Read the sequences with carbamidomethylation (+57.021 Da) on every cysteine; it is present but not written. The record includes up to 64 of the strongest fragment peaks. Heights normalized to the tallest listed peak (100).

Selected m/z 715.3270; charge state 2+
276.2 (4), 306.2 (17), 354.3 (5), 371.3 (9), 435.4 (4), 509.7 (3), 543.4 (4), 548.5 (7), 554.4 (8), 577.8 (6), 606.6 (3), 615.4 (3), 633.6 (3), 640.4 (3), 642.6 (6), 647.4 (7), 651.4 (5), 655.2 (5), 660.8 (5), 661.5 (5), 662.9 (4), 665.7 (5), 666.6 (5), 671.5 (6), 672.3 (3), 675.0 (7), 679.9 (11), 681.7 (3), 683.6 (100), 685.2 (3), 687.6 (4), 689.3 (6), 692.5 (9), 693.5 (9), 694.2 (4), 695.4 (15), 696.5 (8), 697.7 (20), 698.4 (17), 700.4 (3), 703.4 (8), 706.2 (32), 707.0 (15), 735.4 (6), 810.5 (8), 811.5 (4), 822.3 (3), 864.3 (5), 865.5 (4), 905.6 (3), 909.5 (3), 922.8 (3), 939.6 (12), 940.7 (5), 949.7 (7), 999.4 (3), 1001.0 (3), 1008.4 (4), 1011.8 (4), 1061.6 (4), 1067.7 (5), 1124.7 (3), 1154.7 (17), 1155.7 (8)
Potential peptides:
  M(ox)QSKEDFIEMR | 99%
PTMs: oxidation on M1
Formula: C59H96N16O21S2
Error: +1.2 ppm
Share of listed intensity explained: 29%
Cleavages seen: 8 of 10
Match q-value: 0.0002
Protein match: Serine-protein kinase RsbW (rsbW, A6QIR1)
Protein positions: 1-11
Species: Staphylococcus aureus
Observed mass: 1428.639 Da
Residues the ladder does not order: M1-Q2, M10-R11
What each peak is:
b2: 276.2
y2: 306.2
y3: 435.4
y4: 548.5
y5: 695.4
y5 isotope: 696.5
p-H2O++: 706.2
b6: 735.4
y6: 810.5
y6 isotope: 811.5
y7: 939.6
y7 isotope: 940.7
y8: 1067.7
b9: 1124.7
y9: 1154.7
y9 isotope: 1155.7

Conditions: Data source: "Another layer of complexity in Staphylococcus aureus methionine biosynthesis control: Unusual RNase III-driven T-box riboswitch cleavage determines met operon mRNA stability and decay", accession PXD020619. The sample was prepared from Staphylococcus aureus subsp. aureus str. Newman. Glass-bead lysis, TCEP reduction, iodoacetamide alkylation, tryptic in-solution digest, C18 ZipTip desalting; nanoLC (20 cm C18, 180 min acetonitrile gradient) on Orbitrap Elite/Velos Pro, full scan at 60,000 resolution, top-20 CID MS/MS in ion trap. Sample conditions: strain: Newman; material: cells; medium: chemically defined medium without methionine; treatment: methionine addition after methionine deprivation; dose: 10 mM methionine; time: 60 min after methionine addition; method: Orbitrap Elite, label-free. Enzymatic digestion was performed using trypsin. How were the ions fragmented? By CID. Fragment tolerance: 0.5 m/z.